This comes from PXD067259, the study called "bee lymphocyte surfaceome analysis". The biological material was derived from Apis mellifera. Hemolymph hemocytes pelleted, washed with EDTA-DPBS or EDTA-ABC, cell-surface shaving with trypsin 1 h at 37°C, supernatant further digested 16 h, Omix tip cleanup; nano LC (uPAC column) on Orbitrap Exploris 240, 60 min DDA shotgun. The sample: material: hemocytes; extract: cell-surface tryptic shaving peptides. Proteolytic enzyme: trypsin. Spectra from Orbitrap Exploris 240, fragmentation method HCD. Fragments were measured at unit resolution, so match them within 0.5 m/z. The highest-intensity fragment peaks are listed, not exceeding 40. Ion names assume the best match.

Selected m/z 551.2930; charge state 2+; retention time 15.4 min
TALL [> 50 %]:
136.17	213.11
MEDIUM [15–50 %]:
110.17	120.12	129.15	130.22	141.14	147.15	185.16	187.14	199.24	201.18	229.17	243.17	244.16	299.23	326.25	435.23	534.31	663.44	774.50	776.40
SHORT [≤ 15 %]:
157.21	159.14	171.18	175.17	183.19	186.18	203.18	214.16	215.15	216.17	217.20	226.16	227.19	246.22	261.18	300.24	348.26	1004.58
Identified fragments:
mz,ion
147.15,y1 +K
261.18,y2 +N
348.26,y3 +S
435.23,y4 +S
534.31,y5 +V
663.44,y6 +E
776.40,y7 +I
1004.58,y9 +DI
213.11,b2 +PD
326.25,b3 +I
129.15,y1-H2O
243.17,y2-H2O
244.16,y2-NH3
185.16,a2
Possible sequences:
1) PDIIEVSSNK, near certain
Calculated monoisotopic mass: 1100.5714 Da
Precursor error: +0.1 ppm
Intensity explained: 48%
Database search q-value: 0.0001
Protein match: S-formylglutathione hydrolase (LOC412193, A0A7M7IGF0)
Protein's organism: Apis mellifera
Neutral mass: 1100.571 Da
Order not fixed by the main ion series: none